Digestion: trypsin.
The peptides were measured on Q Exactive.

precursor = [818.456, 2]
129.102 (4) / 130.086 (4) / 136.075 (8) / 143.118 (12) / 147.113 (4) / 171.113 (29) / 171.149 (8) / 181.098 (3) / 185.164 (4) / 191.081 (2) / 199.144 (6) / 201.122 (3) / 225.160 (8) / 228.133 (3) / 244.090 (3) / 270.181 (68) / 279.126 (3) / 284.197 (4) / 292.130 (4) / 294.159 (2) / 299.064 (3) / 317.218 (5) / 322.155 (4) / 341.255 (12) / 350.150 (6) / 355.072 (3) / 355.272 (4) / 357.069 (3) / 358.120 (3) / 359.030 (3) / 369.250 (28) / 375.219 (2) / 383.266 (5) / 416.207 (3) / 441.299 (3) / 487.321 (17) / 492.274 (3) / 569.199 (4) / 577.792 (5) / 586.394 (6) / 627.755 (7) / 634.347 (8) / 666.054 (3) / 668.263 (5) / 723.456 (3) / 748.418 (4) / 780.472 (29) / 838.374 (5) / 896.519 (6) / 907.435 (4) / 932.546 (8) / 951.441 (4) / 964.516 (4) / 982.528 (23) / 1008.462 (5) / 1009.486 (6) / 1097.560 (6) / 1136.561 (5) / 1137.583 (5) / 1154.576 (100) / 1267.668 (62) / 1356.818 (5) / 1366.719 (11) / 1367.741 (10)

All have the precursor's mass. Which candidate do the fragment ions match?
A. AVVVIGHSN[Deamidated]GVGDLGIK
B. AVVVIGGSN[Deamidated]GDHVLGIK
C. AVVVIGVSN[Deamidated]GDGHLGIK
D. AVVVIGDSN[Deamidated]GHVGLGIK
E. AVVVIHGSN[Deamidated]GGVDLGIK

D. b and y ions with a match: 11 for A, 11 for B, 11 for C, 16 for D and 10 for E.

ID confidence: 98%
Fragment ions: 129.102 -> y1-H2O; 130.086 -> y1-NH3; 143.118 -> a2; 147.113 -> y1; 171.113 -> b2; 171.149 -> internal-VV-CO; 199.144 -> internal-VV; 228.133 -> internal-GLG; 270.181 -> b3; 284.197 -> internal-LGI; 294.159 -> internal-GHV; 317.218 -> y3; 341.255 -> a4; 369.250 -> b4; 487.321 -> y5; 577.792 -> y12^2; 586.394 -> y6; 634.347 -> y13^2; 723.456 -> y7; 780.472 -> y8; 964.516 -> y10-H2O; 982.528 -> y10; 1097.560 -> y11; 1136.561 -> y12-H2O; 1154.576 -> y12; 1267.668 -> y13; 1366.719 -> y14